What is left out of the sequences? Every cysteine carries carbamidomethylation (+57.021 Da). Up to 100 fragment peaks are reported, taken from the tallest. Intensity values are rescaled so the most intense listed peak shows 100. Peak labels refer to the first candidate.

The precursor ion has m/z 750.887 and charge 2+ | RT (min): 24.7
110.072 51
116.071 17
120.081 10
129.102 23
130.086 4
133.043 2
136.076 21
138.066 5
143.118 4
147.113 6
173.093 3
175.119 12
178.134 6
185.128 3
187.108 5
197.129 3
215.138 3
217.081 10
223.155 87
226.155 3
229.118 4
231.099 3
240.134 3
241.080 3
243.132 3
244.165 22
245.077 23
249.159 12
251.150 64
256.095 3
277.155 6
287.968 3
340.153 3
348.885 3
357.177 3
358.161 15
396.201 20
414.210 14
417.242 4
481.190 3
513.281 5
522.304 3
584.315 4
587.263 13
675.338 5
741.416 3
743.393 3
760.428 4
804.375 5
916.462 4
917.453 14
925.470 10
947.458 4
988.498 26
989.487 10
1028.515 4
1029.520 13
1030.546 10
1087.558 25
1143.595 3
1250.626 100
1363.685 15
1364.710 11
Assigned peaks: {"110.072": "Imm-H", "136.076": "Imm-Y", "175.119": "y1", "185.128": "internal-AL", "215.138": "internal-LE-CO", "223.155": "a2", "243.132": "internal-LE", "249.159": "internal-IY-CO", "251.150": "b2", "277.155": "internal-IY", "396.201": "b3-H2O", "414.210": "b3", "417.242": "y3", "513.281": "b4", "584.315": "b5", "675.338": "y5", "804.375": "y6", "917.453": "y7", "988.498": "y8", "1087.558": "y9", "1250.626": "y10", "1363.685": "y11"}
Top hit: HIYVALEEEIER (confidence 99%)
Mods: none; Cleavages seen: 9 of 11; Precursor neutral mass: 1499.759 Da

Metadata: This sample is of Homo sapiens origin. Sample details: run type: fraction series; strain: MHCC97H; material: cells; health: hepatocellular carcinoma; method: Q Exactive, data-dependent LC-MS/MS; fraction: fraction 21. Ion dissociation was performed by HCD.